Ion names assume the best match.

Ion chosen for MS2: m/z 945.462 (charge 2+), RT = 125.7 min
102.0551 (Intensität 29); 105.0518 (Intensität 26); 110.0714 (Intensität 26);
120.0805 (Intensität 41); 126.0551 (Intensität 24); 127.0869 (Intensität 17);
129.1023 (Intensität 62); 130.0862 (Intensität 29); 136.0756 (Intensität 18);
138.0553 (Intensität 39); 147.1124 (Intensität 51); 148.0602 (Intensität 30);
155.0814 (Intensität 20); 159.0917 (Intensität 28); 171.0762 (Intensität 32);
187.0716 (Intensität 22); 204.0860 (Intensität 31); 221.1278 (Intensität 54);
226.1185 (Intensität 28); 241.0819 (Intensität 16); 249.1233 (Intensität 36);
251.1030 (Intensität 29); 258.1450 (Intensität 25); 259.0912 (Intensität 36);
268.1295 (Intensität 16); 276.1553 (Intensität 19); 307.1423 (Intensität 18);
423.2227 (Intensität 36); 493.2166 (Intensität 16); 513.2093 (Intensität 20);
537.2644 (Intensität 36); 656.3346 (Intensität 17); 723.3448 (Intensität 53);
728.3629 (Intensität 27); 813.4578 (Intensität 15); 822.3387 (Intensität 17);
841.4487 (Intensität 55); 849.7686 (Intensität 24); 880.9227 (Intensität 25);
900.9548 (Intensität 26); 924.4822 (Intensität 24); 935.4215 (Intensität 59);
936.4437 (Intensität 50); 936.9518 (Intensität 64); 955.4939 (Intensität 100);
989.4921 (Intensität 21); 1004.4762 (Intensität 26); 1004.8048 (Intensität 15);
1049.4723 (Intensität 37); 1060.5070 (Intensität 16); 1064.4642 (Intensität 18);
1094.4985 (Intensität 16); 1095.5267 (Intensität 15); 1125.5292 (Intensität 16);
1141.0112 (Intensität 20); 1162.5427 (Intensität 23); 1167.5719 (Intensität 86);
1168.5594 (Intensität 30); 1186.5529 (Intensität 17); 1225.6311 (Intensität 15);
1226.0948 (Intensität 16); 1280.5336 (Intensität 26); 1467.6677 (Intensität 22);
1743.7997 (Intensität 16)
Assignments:
m/z 147.1124: y1
m/z 276.1553: y2
m/z 423.2227: y3
m/z 537.2644: y4
m/z 723.3448: y5
m/z 935.4215: y7
m/z 1049.4723: y8
m/z 1162.5427: y9
m/z 728.3629: b6
m/z 841.4487: b7
m/z 955.4939: b8
m/z 1167.5719: b10
m/z 1743.7997: b14
m/z 129.1023: y1-18
m/z 130.0862: y1-17
m/z 258.1450: y2-18
m/z 102.0551: a1
m/z 813.4578: a7
m/z 936.4437: parent-18^2
m/z 936.9518: parent-17^2
m/z 513.2093: NPDW internal
m/z 120.0805: imm(F)
m/z 159.0917: imm(W)
Leading candidate: ENRQSIINPDWNFEK - 99%
Chemical formula: C83H124N24O27
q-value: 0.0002
Protein match: Vesicle-fusing ATPase (NSF, P46459)
Protein's organism: Homo sapiens
Residues the ladder does not order: E1-I6, P9-D10

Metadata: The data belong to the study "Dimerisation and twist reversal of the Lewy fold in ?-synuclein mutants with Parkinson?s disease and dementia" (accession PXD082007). The sample was sourced from Homo sapiens. Sample details: material: brain; extract: sarkosyl-insoluble fraction; method: label-free LC-MS/MS, Q Exactive Plus. The peptides result from digestion with trypsin. Note that fragmentation was by HCD.